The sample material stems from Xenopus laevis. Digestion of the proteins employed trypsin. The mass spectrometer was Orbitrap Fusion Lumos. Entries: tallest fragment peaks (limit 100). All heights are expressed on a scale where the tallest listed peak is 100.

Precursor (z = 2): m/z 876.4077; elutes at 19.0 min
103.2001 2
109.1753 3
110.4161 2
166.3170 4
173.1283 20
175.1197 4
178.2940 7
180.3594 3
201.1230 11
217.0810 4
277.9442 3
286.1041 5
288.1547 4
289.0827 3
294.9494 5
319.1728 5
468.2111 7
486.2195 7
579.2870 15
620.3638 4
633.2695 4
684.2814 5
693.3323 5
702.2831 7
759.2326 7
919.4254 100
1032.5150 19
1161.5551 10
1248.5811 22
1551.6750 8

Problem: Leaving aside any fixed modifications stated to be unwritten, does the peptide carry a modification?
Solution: No.

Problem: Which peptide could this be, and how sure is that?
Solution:
  SISSESELPENPYGSR, firm

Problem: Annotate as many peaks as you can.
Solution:
* 173.13 = a2
* 175.12 = y1
* 201.12 = b2
* 217.08 = internal SE
* 288.15 = b3
* 319.17 = y3
* 486.22 = b5-H2O
* 579.29 = y5
* 693.33 = y6
* 702.28 = b7-H2O
* 919.43 = y8
* 1032.52 = y9
* 1161.56 = y10
* 1248.58 = y11
* 1551.68 = y14

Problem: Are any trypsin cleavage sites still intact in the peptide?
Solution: No missed cleavages.